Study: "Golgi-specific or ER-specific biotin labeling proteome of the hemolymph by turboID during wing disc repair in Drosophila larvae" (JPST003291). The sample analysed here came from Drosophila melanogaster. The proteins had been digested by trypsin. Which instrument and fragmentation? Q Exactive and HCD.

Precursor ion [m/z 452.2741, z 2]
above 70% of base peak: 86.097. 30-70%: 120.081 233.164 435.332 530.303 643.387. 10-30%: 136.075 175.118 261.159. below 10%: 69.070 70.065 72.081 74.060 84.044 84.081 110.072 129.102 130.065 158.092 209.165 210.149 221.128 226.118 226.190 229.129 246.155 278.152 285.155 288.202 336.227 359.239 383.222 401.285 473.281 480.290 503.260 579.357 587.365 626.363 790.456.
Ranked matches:
  IFIGNLAR (prob. 0.99)
Chemical formula: C42H70N12O10
Protein match: Tiggrin (Tig, Q9VMD9)
Location: 1797-1804
Protein's organism: Drosophila melanogaster
Neutral mass: 902.534 Da
Fragment matches:
86.10  imm L/I
233.16  a2
120.08  imm F
643.39  y6
530.30  y5
261.16  b2
175.12  y1
790.46  y7
285.16  internal-IGN
158.09  y1-17
229.13  y2-17
473.28  y4
246.16  y2
359.24  y3
626.36  y6-17